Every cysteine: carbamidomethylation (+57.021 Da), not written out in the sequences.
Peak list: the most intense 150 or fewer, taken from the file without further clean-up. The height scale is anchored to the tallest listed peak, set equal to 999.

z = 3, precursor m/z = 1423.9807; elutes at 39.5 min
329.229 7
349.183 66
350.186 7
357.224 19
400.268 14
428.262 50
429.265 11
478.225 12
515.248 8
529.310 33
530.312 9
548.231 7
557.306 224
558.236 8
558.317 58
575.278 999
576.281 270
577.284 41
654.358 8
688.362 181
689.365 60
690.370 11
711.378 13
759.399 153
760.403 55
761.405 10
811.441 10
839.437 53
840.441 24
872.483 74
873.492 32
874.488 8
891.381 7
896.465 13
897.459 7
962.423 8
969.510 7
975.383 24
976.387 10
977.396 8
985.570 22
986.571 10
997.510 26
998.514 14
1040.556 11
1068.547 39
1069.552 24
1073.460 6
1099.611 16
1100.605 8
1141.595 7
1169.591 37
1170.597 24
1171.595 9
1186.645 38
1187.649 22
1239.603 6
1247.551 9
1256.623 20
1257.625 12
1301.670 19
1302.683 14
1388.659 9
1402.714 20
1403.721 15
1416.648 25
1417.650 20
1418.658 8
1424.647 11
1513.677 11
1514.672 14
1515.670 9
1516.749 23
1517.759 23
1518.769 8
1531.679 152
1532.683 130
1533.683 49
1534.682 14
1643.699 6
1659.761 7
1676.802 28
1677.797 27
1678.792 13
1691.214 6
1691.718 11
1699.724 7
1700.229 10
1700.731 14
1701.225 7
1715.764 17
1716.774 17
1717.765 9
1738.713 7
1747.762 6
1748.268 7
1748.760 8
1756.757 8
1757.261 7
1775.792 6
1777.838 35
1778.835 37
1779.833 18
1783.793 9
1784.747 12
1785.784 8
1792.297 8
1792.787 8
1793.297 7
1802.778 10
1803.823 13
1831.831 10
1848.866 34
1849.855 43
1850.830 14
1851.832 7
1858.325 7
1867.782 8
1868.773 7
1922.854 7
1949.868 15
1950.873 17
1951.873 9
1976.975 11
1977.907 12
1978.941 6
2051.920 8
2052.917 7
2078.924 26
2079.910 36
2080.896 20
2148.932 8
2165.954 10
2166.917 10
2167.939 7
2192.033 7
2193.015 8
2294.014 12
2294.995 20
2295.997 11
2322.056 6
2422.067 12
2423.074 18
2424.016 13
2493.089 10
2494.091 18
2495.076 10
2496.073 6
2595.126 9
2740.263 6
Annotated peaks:
ion	m/z
a3	329.229
y3	349.183
y3 isotope	350.186
b3	357.224
a4	400.268
b4	428.262
b4 isotope	429.265
y4	478.225
a5	529.310
a5 isotope	530.312
int PSSFE	548.231
b5	557.306
y5	575.278
y5 isotope	576.281
y5 2nd isotope	577.284
b6	654.358
y6	688.362
y6 isotope	689.365
y6 2nd isotope	690.370
b7	711.378
y7	759.399
y7 isotope	760.403
y7 2nd isotope	761.405
a8	811.441
b8	839.437
b8 isotope	840.441
y8	872.483
y8 isotope	873.492
y8 2nd isotope	874.488
b9	896.465
a10	969.510
y9	985.570
y9 isotope	986.571
b10	997.510
b10 isotope	998.514
b11	1068.547
b11 isotope	1069.552
y10	1099.611
y10 isotope	1100.605
a12	1141.595
b12	1169.591
b12 isotope	1170.597
b12 2nd isotope	1171.595
y11	1186.645
y11 isotope	1187.649
b13-NH3	1239.603
b13	1256.623
b13 isotope	1257.625
y12	1301.670
y12 isotope	1302.683
a14	1388.659
y13	1402.714
y13 isotope	1403.721
b14	1416.648
b14 isotope	1417.650
b14 2nd isotope	1418.658
b15-H2O	1513.677
b15-H2O isotope	1514.672
b15-H2O 2nd isotope	1515.670
y14	1516.749
y14 isotope	1517.759
y14 2nd isotope	1518.769
b15	1531.679
b15 isotope	1532.683
b15 2nd isotope	1533.683
b15 3rd isotope	1534.682
y15-NH3	1659.761
y15	1676.802
y15 isotope	1677.797
y15 2nd isotope	1678.792
b32-NH3++	1691.214
b32-NH3++ isotope	1691.718
b32++	1699.724
b32++ isotope	1700.229
b32++ 2nd isotope	1700.731
b32++ 3rd isotope	1701.225
b17	1715.764
b17 isotope	1716.774
b17 2nd isotope	1717.765
b33-NH3++	1747.762
b33-NH3++ isotope	1748.268
b33-NH3++ 2nd isotope	1748.760
y16	1777.838
y16 isotope	1778.835
y16 2nd isotope	1779.833
b18-NH3	1785.784
y17	1848.866
y17 isotope	1849.855
b19	1949.868
b19 isotope	1950.873
b19 2nd isotope	1951.873
b20	2078.924
b20 isotope	2079.910
b20 2nd isotope	2080.896
b21-NH3	2148.932
b21	2165.954
y20	2192.033
b22	2294.014
b23	2422.067
b23 isotope	2423.074
b24	2493.089
b24 isotope	2494.091
b24 2nd isotope	2495.076
b24 3rd isotope	2496.073
Suggested sequence: RSLAEPGQGTATSCDPSSFESQQATCNTDSNLLAIPESSR - 99%
Modified residues: only the fixed ones
Molecular formula: C172H277N53O70S2
Calculated mass: 4268.9186 Da
Matched intensity: 89%
From protein: TonB-dependent transporter Oar (oar, P38370)
Residues: 701-740
Taxon: Myxococcus xanthus
Measured neutral mass: 4268.920 Da

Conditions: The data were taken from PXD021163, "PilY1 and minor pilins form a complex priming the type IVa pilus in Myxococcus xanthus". The sample is from Myxococcus xanthus DK 1622. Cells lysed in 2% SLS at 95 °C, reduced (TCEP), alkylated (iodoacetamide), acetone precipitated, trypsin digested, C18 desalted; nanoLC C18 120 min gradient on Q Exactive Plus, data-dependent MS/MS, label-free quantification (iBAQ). Digest: trypsin.